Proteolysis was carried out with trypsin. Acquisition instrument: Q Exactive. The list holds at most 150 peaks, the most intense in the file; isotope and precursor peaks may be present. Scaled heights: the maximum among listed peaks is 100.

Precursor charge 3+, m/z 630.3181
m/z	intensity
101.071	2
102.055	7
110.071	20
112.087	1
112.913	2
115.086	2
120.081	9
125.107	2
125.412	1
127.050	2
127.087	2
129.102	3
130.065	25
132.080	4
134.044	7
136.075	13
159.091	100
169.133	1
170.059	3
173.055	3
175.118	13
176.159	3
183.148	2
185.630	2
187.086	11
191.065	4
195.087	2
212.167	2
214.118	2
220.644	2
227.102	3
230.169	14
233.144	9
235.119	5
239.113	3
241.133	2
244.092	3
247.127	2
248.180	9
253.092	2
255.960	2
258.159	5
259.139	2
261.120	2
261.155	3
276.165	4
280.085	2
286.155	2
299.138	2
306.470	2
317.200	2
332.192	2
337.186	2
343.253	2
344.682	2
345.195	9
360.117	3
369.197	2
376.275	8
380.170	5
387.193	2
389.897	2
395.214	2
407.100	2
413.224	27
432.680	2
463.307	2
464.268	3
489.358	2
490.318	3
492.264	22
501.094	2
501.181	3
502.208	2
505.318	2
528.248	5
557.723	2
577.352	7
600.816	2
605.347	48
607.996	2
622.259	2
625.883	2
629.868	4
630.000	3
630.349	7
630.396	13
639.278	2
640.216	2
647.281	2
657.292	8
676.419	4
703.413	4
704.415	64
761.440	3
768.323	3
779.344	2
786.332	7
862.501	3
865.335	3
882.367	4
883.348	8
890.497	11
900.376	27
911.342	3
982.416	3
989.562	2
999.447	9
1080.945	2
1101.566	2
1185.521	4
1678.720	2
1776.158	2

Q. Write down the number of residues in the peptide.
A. The peptide is 13 residues long.

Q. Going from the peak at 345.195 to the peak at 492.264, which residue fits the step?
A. A difference of 147.069 is observed; it matches phenylalanine (F), residue mass 147.068.

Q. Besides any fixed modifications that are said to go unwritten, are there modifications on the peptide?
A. Yes, as follows: a TMT 6/10/11-plex tag on the N-terminus and deamidation on N1.

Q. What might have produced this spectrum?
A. (tmt)-N(deam)FLVWVNEEDHTR
Assignment confidence: very high, 99%

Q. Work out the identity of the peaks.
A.
m/z 102.055: imm(E)
m/z 110.071: imm(H)
m/z 112.087: imm(R-NH3)
m/z 120.081: imm(F)
m/z 159.091: imm(W)
m/z 175.118: y1
m/z 214.118: internal-VN
m/z 230.169: cleaved tag
m/z 239.113: internal-HT
m/z 244.092: internal-NE
m/z 253.092: internal-DH
m/z 258.159: y2-H2O
m/z 259.139: y2-NH3
m/z 276.165: y2
m/z 286.155: internal-VW
m/z 317.200: a1
m/z 345.195: b1
m/z 395.214: y3-H2O
m/z 413.224: y3
m/z 464.268: a2
m/z 492.264: b2
m/z 528.248: y4
m/z 577.352: a3
m/z 605.347: b3
m/z 639.278: y5-H2O
m/z 657.292: y5
m/z 676.419: a4
m/z 704.415: b4
m/z 768.323: y6-H2O
m/z 786.332: y6
m/z 862.501: a5
m/z 882.367: y7-H2O
m/z 883.348: y7-NH3
m/z 890.497: b5
m/z 900.376: y7
m/z 982.416: y8-NH3
m/z 989.562: b6
m/z 999.447: y8
m/z 1185.521: y9

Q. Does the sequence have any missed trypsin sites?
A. No site was missed.

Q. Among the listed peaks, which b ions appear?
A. b1, b2, b3, b4, b5 and b6.

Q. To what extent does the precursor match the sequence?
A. The deviation from the calculated m/z of 630.3179 is +0.3 ppm.

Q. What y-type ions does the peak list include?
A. y1, y2, y3, y4, y5, y6, y7, y8 and y9.